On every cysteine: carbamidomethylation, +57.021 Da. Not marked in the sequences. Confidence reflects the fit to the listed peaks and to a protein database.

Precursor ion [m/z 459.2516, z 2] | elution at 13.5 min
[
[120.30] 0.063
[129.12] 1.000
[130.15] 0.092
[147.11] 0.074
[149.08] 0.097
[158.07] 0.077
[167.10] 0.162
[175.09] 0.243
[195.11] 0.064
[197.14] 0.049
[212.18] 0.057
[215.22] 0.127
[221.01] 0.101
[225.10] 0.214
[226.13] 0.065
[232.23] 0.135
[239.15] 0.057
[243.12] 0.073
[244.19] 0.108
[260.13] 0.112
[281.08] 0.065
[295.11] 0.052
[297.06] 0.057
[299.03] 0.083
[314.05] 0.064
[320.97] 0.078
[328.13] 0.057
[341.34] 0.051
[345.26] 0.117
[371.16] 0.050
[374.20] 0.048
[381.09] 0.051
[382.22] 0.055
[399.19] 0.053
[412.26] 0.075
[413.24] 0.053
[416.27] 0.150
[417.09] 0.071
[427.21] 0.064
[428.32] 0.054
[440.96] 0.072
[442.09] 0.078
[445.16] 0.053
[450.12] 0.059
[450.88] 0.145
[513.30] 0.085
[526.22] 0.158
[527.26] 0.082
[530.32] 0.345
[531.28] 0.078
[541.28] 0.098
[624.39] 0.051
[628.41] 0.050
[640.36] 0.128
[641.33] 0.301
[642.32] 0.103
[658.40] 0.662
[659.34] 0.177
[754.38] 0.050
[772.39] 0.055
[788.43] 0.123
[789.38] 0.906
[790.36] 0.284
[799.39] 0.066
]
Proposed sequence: KMQNALGR
ID confidence: 99%
Other possibilities: none close
Formula: C37H68N14O11S
Theoretical neutral mass: 916.4913 Da
Precursor mass error: -2.9 ppm
Explained intensity: 49%
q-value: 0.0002
Precursor neutral mass: 916.489 Da
Marked peaks:
789.38: y7
658.40: y6
530.32: y5
641.33: y6-NH3
790.36: y7 isotope
175.09: y1
659.34: y6 isotope
416.27: y4
232.23: y2 or a2
640.36: y6-H2O
345.26: y3
260.13: b2
642.32: y6-NH3 isotope
513.30: y5-NH3
531.28: y5 isotope
158.07: y1-NH3
243.12: b2-NH3
328.13: y3-NH3
772.39: y7-NH3
399.19: y4-NH3
371.16: b3-NH3

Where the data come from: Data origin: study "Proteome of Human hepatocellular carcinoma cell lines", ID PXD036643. The sample was taken from Homo sapiens. The sample: run type: fraction series; strain: HCCLM3; material: cultured cells; health: hepatocellular carcinoma; medium: DMEM with 10% fetal bovine serum; extract: whole-cell lysate tryptic peptides, high-pH reversed-phase fractionated; fraction: 4. Protease used: trypsin. Mass spectrometer Q Exactive HF, fragmentation HCD. Fragment masses are of low resolution, good to about 0.5 m/z.